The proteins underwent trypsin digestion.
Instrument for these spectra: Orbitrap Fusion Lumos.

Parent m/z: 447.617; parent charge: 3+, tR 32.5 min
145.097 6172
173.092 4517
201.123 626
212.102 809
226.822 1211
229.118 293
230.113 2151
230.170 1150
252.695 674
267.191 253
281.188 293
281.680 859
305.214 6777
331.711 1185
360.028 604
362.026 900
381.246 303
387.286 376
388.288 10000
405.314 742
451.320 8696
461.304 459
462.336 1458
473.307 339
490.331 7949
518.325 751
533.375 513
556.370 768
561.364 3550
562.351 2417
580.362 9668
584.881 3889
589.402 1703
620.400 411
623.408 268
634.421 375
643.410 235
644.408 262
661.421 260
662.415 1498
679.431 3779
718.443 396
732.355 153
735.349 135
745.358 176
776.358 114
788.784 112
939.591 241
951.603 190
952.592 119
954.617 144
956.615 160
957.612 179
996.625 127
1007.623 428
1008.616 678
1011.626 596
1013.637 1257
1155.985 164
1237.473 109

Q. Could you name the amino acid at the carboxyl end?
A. Lysine, symbol K.

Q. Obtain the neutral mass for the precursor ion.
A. With 1.00728 as the proton mass, (m/z − 1.00728) × 3 = 1339.829 Da.

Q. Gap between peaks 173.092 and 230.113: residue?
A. Difference 57.021, in line with glycine (G) (residue mass 57.021).

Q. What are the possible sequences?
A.
#1 TAGK[+304.2071]VEK[+304.2071] - almost certain, 99%

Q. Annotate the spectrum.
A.
145.10	a2
173.09	b2
201.12	internal VE-CO
212.10	b3-H2O
229.12	internal VE
230.11	b3
281.68	y2-H2O++
305.21	cleaved tag
331.71	b4++
381.25	b5++
451.32	y1
462.34	internal GK[+304.2071]-CO
490.33	internal GK[+304.2071]
556.37	y4++
561.36	internal AGK[+304.2071]
562.35	y2-H2O
580.36	y2
584.88	y5++
589.40	internal GK[+304.2071]V
620.40	y6++
634.42	a4
644.41	b4-H2O
661.42	y3-H2O
662.42	b4
679.43	y3
718.44	internal GK[+304.2071]VE

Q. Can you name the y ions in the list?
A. y1, y2, y3, y4, y5 and y6.

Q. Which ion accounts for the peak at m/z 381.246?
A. At m/z 381.246 the ion is b5++, which denotes the first 5 residues (TAGKV), charge 2+.

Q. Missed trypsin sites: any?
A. Missed cleavages: 1; C-terminal to K4.